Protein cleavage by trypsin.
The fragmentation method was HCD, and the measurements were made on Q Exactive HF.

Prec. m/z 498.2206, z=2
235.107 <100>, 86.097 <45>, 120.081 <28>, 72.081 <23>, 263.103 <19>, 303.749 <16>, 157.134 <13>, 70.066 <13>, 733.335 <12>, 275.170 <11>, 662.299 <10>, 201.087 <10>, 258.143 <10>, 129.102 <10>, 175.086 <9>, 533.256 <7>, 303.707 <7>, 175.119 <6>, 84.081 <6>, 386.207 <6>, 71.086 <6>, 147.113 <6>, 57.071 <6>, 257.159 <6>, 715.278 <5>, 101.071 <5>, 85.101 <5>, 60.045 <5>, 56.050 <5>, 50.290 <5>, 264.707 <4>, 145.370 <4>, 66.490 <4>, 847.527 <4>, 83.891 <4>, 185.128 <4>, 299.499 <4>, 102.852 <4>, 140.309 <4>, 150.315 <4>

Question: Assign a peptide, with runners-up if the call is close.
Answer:
#1 DFAEEEQK, probability 99%

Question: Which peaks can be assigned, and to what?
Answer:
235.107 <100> [a2], 86.097 <45> [?], 120.081 <28> [immonium F], 72.081 <23> [?], 263.103 <19> [b2], 303.749 <16> [?], 157.134 <13> [?], 70.066 <13> [?], 733.335 <12> [y6], 275.170 <11> [y2], 662.299 <10> [y5], 201.087 <10> [int(AE)], 258.143 <10> [y2-NH3], 129.102 <10> [y1-H2O], 175.086 <9> [?], 533.256 <7> [y4], 303.707 <7> [?], 175.119 <6> [?], 84.081 <6> [immonium K-NH3], 386.207 <6> [y3-H2O], 71.086 <6> [?], 147.113 <6> [y1], 57.071 <6> [?], 257.159 <6> [y2-H2O], 715.278 <5> [?], 101.071 <5> [immonium Q], 85.101 <5> [?], 60.045 <5> [?], 56.050 <5> [?], 50.290 <5> [?], 264.707 <4> [?], 145.370 <4> [?], 66.490 <4> [?], 847.527 <4> [?], 83.891 <4> [?], 185.128 <4> [?], 299.499 <4> [?], 102.852 <4> [?], 140.309 <4> [?], 150.315 <4> [?]

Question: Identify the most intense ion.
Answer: The annotation at m/z 235.107 is a2, which stands for the first 2 residues (DF), charge 1+, minus CO.

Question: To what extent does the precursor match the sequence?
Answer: Computed m/z 498.2195, giving +2.3 ppm error.

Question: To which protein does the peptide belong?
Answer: ABC transporter ATP-binding protein (FTRO_0020810, A0A3F3GZG7), residues 408 to 415.

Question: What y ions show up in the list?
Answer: y1, y2, y4, y5 and y6.